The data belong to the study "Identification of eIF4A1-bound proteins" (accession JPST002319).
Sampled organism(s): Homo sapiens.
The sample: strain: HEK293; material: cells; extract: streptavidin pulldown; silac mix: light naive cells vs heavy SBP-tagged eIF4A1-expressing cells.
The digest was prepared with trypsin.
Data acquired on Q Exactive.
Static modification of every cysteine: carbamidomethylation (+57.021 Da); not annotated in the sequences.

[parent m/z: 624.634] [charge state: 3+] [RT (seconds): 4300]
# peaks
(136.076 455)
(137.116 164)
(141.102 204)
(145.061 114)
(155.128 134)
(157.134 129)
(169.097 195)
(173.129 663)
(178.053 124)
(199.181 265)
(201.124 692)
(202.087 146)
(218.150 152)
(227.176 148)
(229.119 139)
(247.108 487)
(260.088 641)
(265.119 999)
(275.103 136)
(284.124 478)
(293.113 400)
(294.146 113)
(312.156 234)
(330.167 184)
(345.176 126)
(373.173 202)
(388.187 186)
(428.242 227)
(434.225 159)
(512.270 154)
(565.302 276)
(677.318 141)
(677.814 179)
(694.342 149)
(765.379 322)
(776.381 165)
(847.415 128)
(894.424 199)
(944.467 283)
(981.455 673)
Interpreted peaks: imm Y = 136.076 | y1-H2O = 137.116 | y1 = 155.128 | internal SGD = 260.088 | a2 = 265.119 | b2-H2O = 275.103 | b2 = 293.113 | internal ISE-H2O = 312.156 | internal ISE = 330.167 | internal LSGD = 373.173 | b3-H2O = 388.187 | y3 = 428.242 | y4 = 565.302 | y12(2+) = 677.318 | y12(2+) iso1 = 677.814 | y5 = 694.342 | y6 = 765.379 | y7 = 894.424 | y8 = 981.455
Call: EYLLSGDISEAEHCLK[Label:13C(6)15N(2)] (0.99)
Mods: a heavy SILAC label on K16 | Explained intensity: 54% | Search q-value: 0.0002 | From protein: Programmed cell death protein 4 (PDCD4, Q53EL6) | Location: 337-352 | Observed mass: 1870.880 Da | Stretches of unproven order: E1-Y2, S5-I8, C14-L15